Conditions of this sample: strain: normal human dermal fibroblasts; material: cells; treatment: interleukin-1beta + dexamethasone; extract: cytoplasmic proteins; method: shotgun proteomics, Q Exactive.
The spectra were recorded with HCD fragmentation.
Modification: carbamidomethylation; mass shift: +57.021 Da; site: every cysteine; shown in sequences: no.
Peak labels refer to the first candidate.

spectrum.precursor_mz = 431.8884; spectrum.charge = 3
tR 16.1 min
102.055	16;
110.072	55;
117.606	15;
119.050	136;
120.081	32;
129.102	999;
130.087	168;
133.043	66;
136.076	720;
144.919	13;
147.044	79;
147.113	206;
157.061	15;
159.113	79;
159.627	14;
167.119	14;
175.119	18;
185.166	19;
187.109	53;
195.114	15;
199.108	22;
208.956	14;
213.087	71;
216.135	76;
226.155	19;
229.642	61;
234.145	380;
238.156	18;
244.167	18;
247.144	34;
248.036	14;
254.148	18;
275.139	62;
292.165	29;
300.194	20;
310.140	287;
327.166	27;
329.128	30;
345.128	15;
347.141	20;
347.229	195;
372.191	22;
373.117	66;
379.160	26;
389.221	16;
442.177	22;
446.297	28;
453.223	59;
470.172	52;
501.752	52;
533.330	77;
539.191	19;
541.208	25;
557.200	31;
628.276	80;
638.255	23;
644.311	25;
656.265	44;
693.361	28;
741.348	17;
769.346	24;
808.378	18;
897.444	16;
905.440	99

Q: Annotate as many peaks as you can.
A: y1 +K at 147.113, y2 +S at 234.145, y3 +L at 347.229, y4 +V at 446.297, y5 +S at 533.330, y6 +C at 693.361, y8 +PD at 905.440, y8^2+ at 453.223, y9^2+ +P at 501.752, b2 +YK at 292.165, b3 +P at 389.221, b3^2+ at 195.114, y1-18 at 129.102, y1-17 at 130.087, y2-18 at 216.135, b2-17 at 275.139, b3-17 at 372.191, internal SV-28 at 159.113, internal SV at 187.109, internal PD at 213.087, internal KP at 226.155, internal SVL at 300.194, internal PPD at 310.140, internal CSV-18 at 329.128, internal CSV at 347.141, internal PDC at 373.117, internal PPDC at 470.172, internal PPDCS at 557.200, imm(C(cam)) at 133.043, imm(Y) at 136.076

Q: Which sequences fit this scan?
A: YKPPDCSVLSK, secure, 99%

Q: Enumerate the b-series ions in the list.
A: b2 and b3.